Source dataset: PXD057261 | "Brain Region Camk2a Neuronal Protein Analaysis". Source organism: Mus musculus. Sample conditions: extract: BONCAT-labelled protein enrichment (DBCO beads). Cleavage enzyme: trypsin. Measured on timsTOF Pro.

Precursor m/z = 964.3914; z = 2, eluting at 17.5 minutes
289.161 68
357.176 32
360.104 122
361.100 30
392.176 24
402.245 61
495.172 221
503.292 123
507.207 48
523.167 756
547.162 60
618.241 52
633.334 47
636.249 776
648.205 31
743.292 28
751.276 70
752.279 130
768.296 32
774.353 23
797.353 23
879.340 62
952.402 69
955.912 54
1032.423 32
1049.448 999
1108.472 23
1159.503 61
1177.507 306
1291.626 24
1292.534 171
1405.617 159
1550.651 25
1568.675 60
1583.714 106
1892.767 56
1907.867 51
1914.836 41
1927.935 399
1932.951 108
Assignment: [Formyl]-TDDYLDQPC[Carbamidomethyl]C[Carbamidomethyl]ETINR
P(correct): 0.90
Modified residues: formylation on the N-terminus, carbamidomethylation on C9 and carbamidomethylation on C10; Monoisotopic mass: 1926.7724 Da; Error: -2.1 ppm; Explained intensity: 78%; Backbone bonds with an ion: 9 of 14; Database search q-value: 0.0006; Protein: Rab GDP dissociation inhibitor beta (Gdi2, Q61598); Location: 194-208
Interpreted peaks:
289.161,y2
402.245,y3
503.292,y4
952.402,y7
1049.448,y8
1177.507,y9
1292.534,y10
1405.617,y11
1568.675,y12
360.104,b3
523.167,b4
636.249,b5
751.276,b6
879.340,b7
774.353,y6-H2O
1032.423,y8-NH3
1159.503,y9-H2O
618.241,b5-H2O
495.172,a4
357.176,int. LDQ
507.207,int. DDYL
547.162,int. PC[Carbamidomethyl]C[Carbamidomethyl]E